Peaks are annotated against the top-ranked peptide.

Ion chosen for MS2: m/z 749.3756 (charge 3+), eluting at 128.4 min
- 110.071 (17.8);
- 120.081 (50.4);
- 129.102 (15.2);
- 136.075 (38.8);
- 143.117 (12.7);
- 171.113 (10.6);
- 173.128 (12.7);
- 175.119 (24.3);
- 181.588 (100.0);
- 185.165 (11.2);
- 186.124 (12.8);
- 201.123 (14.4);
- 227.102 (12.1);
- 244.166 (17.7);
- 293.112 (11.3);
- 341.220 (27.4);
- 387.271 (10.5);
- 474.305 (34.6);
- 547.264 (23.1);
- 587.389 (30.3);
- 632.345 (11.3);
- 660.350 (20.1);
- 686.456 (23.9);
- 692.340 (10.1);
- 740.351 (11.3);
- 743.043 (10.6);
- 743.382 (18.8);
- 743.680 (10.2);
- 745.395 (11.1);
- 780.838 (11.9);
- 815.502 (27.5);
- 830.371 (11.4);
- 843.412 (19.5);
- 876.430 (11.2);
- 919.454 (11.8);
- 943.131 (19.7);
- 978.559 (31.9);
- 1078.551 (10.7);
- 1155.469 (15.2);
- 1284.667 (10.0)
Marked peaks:
175.119	y1
387.271	y3
474.305	y4
587.389	y5
686.456	y6
815.502	y7
978.559	y8
547.264	b4
660.350	b5
876.430	b7
1155.469	b9
780.838	b12²⁺
830.371	b13²⁺
743.382	prec-H2O³⁺
173.128	int LS-CO
201.123	int LS
293.112	int YE
120.081	Imm-F
136.075	Imm-Y
Call: DRFQLTDC(+47.98)QIYEVLSVIR
Confidence: fairly high
Chemical formula: C97H156N26O33S | Calculated mass: 2245.1049 Da | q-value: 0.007 | Source protein: Dihydropyrimidinase-related protein 2 (DPYSL2, Q16555) | Observed mass: 2245.105 Da

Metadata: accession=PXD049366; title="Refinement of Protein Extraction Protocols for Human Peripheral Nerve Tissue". The biological material was derived from Homo sapiens. The sample: material: sural nerve tissue, fresh frozen; extract: RIPA buffer then 8 M urea, Bullet Blender; dose: 4700 µg tissue. Peptides were generated by digestion with trypsin. The measurements used Orbitrap Eclipse as the mass spectrometer and HCD for fragmentation.